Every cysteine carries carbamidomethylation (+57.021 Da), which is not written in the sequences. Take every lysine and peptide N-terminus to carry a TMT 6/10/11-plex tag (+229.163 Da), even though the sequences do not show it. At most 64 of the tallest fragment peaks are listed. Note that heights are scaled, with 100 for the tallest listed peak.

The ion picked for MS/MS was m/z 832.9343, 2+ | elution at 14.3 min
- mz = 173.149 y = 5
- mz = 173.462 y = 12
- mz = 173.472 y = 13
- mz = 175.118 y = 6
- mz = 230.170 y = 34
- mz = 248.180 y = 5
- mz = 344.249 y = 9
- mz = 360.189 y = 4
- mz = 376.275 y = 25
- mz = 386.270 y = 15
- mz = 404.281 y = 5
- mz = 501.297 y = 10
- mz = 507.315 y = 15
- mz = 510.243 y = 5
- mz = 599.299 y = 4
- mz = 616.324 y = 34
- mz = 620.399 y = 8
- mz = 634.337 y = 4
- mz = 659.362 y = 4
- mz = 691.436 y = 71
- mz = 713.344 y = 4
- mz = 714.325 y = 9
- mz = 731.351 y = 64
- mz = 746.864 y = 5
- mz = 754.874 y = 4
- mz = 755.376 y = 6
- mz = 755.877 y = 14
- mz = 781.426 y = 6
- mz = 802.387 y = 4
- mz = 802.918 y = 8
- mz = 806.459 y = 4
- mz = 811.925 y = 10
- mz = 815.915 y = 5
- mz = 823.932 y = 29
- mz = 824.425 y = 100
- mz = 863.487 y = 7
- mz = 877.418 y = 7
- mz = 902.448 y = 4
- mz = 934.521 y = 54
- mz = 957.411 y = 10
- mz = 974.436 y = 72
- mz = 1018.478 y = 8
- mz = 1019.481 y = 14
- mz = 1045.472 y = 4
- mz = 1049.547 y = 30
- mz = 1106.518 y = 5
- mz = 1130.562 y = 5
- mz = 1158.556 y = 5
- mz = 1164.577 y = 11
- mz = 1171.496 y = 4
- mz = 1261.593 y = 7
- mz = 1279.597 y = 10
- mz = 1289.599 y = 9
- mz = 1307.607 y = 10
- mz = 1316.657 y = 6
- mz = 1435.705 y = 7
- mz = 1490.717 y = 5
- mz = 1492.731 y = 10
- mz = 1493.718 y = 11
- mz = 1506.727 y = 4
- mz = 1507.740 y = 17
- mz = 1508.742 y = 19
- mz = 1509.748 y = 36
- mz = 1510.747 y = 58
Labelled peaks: 376.275 is y1, 507.315 is y2, 620.399 is y3, 691.436 is y4, 806.459 is y5, 863.487 is y6, 934.521 is y7, 1049.547 is y8, 1164.577 is y9, 1279.597 is y10, 386.270 is b1, 501.297 is b2, 616.324 is b3, 731.351 is b4, 802.387 is b5, 974.436 is b7, 1045.472 is b8, 1158.556 is b9, 1289.599 is b10, 1261.593 is y10-H2O, 599.299 is b3-NH3, 713.344 is b4-H2O, 714.325 is b4-NH3, 957.411 is b7-NH3, 1130.562 is a9, 823.932 is prec-H2O++, 824.425 is prec-NH3++, 230.170 is cleaved tag
Candidate: RDDDAGDALMK (99%)
Theoretical neutral mass: 1663.8605 Da | Mass error: -3.9 ppm | Intensity explained: 65% | Bonds covered: 10 of 10 | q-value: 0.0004 | Species: Chaetomium thermophilum | Observed mass: 1663.854 Da

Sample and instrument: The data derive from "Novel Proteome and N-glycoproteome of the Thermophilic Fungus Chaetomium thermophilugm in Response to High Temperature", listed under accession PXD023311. The sample material stems from Thermochaetoides thermophila. The digestion used trypsin. Acquisition details: instrument Q Exactive Plus, fragmentation HCD.